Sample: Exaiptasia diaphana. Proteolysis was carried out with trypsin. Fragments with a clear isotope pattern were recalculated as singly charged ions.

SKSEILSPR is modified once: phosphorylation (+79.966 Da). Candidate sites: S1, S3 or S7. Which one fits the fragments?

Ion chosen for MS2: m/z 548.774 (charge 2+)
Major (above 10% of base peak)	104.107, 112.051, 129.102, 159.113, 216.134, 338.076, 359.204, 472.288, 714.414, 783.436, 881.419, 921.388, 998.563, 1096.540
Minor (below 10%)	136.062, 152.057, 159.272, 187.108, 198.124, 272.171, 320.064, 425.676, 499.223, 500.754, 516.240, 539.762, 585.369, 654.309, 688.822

The modification must be on S3, not on S1, to fit b_2 at 216.134 and y_7 at 881.419. Placement on S3 fits y_3 at 359.204, y_4 at 472.288 and y_6 at 714.414; placement on S7 does not. The site is S3: SKS[Phospho]EILSPR.

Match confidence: confident, 99%
Fragment annotation:
y_2	272.171
y_3	359.204
y_4	472.288
y_5	585.369
y_6	714.414
y_7	881.419
b_2	216.134
y_7-H3PO4	783.436
b_2-H2O	198.124
precursor	1096.540